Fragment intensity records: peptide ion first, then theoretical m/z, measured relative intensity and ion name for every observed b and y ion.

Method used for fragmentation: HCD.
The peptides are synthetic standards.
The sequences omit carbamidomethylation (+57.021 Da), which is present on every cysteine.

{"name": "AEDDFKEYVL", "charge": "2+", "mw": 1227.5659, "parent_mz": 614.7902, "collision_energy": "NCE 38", "mzs": [132.10,201.09,231.17,316.11,431.14,578.21,651.37,706.30,835.35,998.41], "intensities": [920,1000,200,210,340,230,100,120,860,450], "assignment": ["y1","b2","y2","b3","b4","b5","y5","b6","b7","b8"]}

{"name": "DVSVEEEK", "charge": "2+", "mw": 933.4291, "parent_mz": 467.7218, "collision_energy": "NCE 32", "mzs": [147.11,215.10,276.16,302.13,317.16,405.20,534.24,633.31,720.34], "intensities": [50,270,180,40,10,100,230,120,1000], "assignment": ["y1","b2","y2","b3","y5^2+","y3","y4","y5","y6"]}

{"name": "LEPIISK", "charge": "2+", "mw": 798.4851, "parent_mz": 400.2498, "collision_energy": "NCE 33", "mzs": [147.11,234.14,243.13,279.19,340.19,347.23,453.27,460.31,557.37,686.41], "intensities": [270,630,370,350,20,820,10,230,1000,50], "assignment": ["y1","y2","b2","y5^2+","b3","y3","b4","y4","y5","y6"]}

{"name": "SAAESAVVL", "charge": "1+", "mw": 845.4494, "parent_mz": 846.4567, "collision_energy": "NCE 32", "mzs": [159.08,230.11,231.17,359.16,446.19,517.23,616.29,715.36], "intensities": [149,298,96,489,160,1000,500,64], "assignment": ["b2","b3","y2","b4","b5","b6","b7","b8"]}

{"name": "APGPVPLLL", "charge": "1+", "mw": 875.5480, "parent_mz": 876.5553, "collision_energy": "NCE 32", "mzs": [169.10,226.12,245.19,323.17,422.24,455.32,632.38,651.44,708.47,745.46,805.52], "intensities": [40,40,110,50,1000,790,200,40,60,270,210], "assignment": ["b2","b3","y2","b4","b5","y4","b7","y6","y7","b8","y8"]}

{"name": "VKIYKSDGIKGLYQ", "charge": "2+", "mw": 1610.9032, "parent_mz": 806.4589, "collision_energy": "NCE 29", "mzs": [147.08,228.17,310.14,341.25,423.22,480.25,504.32,554.80,566.84,595.35,608.34,632.41,636.34,651.89,692.88,721.42,733.42,756.92,778.45,834.47,891.49,893.47,980.50,1004.58,1108.60,1132.67,1189.69,1271.66,1302.78,1384.75,1465.84], "intensities": [580,870,1000,580,30,140,200,110,40,190,550,270,220,360,440,50,910,370,370,340,50,110,750,400,510,260,60,840,470,470,110], "assignment": ["y1","b2","y2","b3","y3","y4","b4","y10^2+","b10^2+","b11^2+","y5","b5","y11^2+","b12^2+","y12^2+","y6","b13^2+","y13^2+","y7","b7","b8","y8","y9","b9","y10","b10","b11","y11","b12","y12","b13"]}

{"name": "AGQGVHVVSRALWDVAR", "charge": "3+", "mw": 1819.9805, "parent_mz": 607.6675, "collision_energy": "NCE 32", "mzs": [129.07,175.12,246.16,257.12,314.15,345.22,413.21,460.25,493.78,496.28,531.79,537.30,550.27,586.83,588.34,636.36,646.33,649.34,681.38,704.89,738.89,748.41,754.43,759.41,782.94,788.42,823.94,830.45,846.97,875.48], "intensities": [120,200,20,80,150,370,30,60,20,40,30,120,80,380,50,460,120,50,20,1000,120,30,150,40,640,30,20,50,80,60], "assignment": ["b2","y1","y2","b3","b4","y3","b5","y4","y8^2+","b10^2+","b11^2+","y9^2+","b6","y10^2+","b12^2+","y11^2+","y5","b7","b13^2+","y12^2+","b14^2+","b8","y13^2+","y6","y14^2+","b15^2+","b16^2+","y7","y15^2+","y16^2+"]}

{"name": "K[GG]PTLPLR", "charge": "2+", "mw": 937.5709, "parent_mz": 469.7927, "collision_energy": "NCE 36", "mzs": [175.12,340.20,348.72,385.26,498.34,554.33,599.39,696.44], "intensities": [110,60,80,240,120,30,330,1000], "assignment": ["y1","b2","y6^2+","y3","y4","b4","y5","y6"]}

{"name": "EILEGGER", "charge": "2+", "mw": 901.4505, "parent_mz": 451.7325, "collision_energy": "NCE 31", "mzs": [175.12,243.13,304.16,330.67,356.22,361.18,418.20,547.25,660.33,773.42], "intensities": [130,330,20,30,10,80,1000,860,940,30], "assignment": ["y1","b2","y2","y6^2+","b3","y3","y4","y5","y6","y7"]}

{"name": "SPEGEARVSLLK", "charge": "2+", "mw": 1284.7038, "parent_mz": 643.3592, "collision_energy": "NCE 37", "mzs": [147.11,185.09,260.20,314.13,364.17,373.28,413.71,457.22,460.31,486.80,500.20,513.76,551.32,559.38,599.84,715.48,727.34,786.52,913.44,915.56,972.58,1026.52,1101.63,1139.61,1198.68], "intensities": [1000,580,470,160,60,50,230,160,60,90,60,70,90,50,530,70,130,350,360,130,980,710,690,300,60], "assignment": ["y1","b2","y2","b3","b7^2+","y3","b8^2+","b9^2+","y4","y9^2+","b5","b10^2+","y10^2+","y5","y11^2+","y6","b7","y7","b9","y8","y9","b10","y10","b11","y11"]}

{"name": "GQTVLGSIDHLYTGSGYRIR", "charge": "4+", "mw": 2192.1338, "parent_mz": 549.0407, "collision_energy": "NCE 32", "mzs": [175.12,186.09,287.14,386.20,404.72,441.57,455.25,479.91,517.61,536.78,546.62,565.63,593.32,603.32,636.34,661.85,712.71,719.37,751.42,775.91,819.42,847.93,904.48], "intensities": [70,350,130,30,40,170,80,60,80,340,260,880,290,1000,140,570,30,360,40,120,180,820,580], "assignment": ["y1","b2","b3","b4","y7^2+","y11^3+","y8^2+","y12^3+","y13^3+","y9^2+","y14^3+","y15^3+","y10^2+","y16^3+","y17^3+","y11^2+","y19^3+","y12^2+","y6","y13^2+","y14^2+","y15^2+","y16^2+"]}